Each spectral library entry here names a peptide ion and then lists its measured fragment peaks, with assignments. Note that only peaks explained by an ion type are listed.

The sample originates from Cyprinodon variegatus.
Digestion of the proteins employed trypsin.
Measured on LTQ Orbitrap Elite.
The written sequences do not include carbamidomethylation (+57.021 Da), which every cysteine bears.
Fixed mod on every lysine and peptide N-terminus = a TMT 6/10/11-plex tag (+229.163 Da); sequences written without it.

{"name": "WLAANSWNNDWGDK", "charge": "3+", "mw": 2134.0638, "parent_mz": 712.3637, "mz_array": [159.092,230.170,376.276,416.250,529.333,548.325,600.372,671.408,734.402,785.452], "intensity_array": [100,91,74,40,24,66,52,68,14,33], "ion": ["immonium W","tag ion","y1","b1","b2","y3","b3","b4","y4","b5"]}
Estimated probability: 99%

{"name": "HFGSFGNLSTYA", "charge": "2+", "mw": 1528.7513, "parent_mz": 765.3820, "mz_array": [110.071,120.081,136.076,230.170,253.119,339.234,367.229,422.720,431.723,488.746,514.296,571.318,630.355,640.337,658.353,862.438,976.486], "intensity_array": [21,35,71,100,21,17,58,16,21,16,14,22,21,18,60,44,41], "ion": ["immonium H","immonium F","immonium Y","tag ion","y2","a1","b1","b6-18^2","b6^2","b7^2","b2","b3","a4","b4-18","b4","b6","b7"]}
Estimated probability: 99%